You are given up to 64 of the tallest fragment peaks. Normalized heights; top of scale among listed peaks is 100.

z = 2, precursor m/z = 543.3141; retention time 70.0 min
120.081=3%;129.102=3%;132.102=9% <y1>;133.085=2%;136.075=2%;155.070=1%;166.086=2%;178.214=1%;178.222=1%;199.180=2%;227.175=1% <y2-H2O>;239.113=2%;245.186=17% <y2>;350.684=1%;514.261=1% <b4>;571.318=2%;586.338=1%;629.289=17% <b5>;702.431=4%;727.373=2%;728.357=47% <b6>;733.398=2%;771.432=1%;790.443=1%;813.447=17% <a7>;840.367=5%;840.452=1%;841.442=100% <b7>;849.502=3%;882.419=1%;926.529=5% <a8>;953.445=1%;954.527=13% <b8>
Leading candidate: IRDEDVIIL (confidence 99%)
PTMs: none
Formula: C48H84N12O16
Precursor mass error: +0.8 ppm
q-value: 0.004
Precursor neutral mass: 1084.614 Da

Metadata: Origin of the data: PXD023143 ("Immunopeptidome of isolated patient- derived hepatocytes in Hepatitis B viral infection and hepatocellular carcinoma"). Source organism: Homo sapiens. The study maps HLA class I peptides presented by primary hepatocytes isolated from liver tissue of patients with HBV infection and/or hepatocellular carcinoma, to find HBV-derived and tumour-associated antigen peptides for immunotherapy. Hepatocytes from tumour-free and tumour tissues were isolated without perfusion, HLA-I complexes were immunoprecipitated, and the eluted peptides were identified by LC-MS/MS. Sample conditions: extract: HLA-I bound peptides (immunoprecipitation). Data were acquired on peptides that had not been treated with a protease. The mass spectrometer used was Orbitrap Fusion Lumos, with HCD as the fragmentation method.